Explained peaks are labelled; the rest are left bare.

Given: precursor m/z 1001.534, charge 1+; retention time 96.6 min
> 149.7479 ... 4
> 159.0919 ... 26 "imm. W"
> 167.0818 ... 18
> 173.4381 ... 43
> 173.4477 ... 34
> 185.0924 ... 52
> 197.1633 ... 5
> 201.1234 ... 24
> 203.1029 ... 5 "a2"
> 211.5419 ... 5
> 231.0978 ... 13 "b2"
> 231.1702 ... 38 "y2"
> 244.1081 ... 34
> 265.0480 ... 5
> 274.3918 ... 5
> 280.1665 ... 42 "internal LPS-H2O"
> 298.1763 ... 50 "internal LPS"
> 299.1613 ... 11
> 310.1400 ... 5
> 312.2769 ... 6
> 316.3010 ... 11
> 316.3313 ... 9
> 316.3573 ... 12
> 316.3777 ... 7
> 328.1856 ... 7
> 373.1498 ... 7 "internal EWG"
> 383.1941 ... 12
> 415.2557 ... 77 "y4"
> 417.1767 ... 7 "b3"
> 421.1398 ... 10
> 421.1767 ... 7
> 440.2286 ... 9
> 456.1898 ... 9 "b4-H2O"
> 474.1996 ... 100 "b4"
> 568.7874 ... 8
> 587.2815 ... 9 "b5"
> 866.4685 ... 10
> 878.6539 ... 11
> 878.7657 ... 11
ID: TEWGLPSLV (confidence 0.50); or TEWGLPSIV (confidence 0.50)

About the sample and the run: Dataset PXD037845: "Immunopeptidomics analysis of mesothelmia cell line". Species: Homo sapiens. Digestion: none; peptides measured without protease treatment. The instrument used was Orbitrap Fusion.